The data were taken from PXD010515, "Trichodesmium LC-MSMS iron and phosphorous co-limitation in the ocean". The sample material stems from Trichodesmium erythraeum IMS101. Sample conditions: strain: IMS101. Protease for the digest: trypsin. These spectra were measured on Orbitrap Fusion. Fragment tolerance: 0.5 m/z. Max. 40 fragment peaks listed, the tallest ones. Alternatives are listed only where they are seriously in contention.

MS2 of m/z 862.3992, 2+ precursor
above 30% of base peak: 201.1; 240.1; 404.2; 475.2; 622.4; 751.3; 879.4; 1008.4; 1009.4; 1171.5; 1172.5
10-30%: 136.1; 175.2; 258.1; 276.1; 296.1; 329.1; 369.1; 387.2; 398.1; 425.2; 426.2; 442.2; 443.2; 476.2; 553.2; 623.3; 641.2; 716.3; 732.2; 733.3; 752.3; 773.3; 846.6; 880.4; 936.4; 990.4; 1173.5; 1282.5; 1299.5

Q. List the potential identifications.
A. (pyro)-QLAEQYEQEFAQTR [0.99]

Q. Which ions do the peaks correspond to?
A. 136.1 (Y immonium) | 175.2 (y1+) | 258.1 (y2-H2O+) | 276.1 (y2+) | 296.1 (b3+) | 387.2 (y3-NH3+) | 404.2 (y3+) | 425.2 (b4+) | 475.2 (y4+) | 476.2 (y4+ M+1) | 553.2 (b5+) | 622.4 (y5+) | 623.3 (y5+ M+1) | 716.3 (b6+) | 751.3 (y6+) | 752.3 (y6+ M+1) | 879.4 (y7+) | 880.4 (y7+ M+1) | 990.4 (y8-H2O+) | 1008.4 (y8+) | 1009.4 (y8+ M+1) | 1171.5 (y9+) | 1172.5 (y9+ M+1) | 1282.5 (y10-NH3+) | 1299.5 (y10+)

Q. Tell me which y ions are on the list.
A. y1, y2, y3, y4, y5, y6, y7, y8, y9 and y10.